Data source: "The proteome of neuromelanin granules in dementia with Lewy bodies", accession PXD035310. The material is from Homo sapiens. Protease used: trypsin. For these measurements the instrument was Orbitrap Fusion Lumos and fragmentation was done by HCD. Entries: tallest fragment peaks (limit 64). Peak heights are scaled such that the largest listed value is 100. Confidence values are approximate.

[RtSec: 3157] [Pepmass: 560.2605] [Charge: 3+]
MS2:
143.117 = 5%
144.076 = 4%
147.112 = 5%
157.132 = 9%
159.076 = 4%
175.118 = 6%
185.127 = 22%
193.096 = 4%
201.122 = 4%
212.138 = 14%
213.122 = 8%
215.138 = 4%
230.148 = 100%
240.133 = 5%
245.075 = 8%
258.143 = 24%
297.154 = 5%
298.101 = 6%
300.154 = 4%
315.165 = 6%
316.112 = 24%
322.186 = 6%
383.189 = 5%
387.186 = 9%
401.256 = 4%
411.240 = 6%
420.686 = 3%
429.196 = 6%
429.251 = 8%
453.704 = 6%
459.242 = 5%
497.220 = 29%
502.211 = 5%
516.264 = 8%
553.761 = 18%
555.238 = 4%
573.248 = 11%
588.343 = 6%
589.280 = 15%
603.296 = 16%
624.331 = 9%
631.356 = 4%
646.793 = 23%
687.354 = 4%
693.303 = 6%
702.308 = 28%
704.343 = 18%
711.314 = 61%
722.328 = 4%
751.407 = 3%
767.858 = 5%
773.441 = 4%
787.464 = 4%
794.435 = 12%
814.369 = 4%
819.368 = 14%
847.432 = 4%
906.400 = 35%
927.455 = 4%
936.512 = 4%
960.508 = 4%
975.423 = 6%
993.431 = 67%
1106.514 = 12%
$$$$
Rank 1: [+57.0215]-SLEDALSSDTSGHFR
Confidence: strong
Other contenders: none in contention
Chemical formula: C69H107N21O28
Calculated mass: 1677.7594 Da
Intensity explained: 79%
Backbone bonds with an ion: 14 of 14
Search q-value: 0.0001
Organism: Homo sapiens
Neutral mass: 1677.760 Da
Residues the ladder does not order: none
Explained peaks:
175.118	y1
322.186	y2
459.242	y3
516.264	y4
603.296	y5
704.343	y6
819.368	y7
906.400	y8
453.704	y8++
993.431	y9
497.220	y9++
1106.514	y10
553.761	y10++
589.280	y11++
646.793	y12++
711.314	y13++
767.858	y14++
258.143	b2
387.186	b3
502.211	b4
573.248	b5
975.423	b9
702.308	y13-H2O++
240.133	b2-H2O
555.238	b5-H2O
230.148	a2
157.132	int(AL-CO)
185.127	int(AL)
201.122	int(LS)
245.075	int(ED)
298.101	int(EDA-H2O)
300.154	int(DAL)
316.112	int(EDA)
429.196	int(LEDA)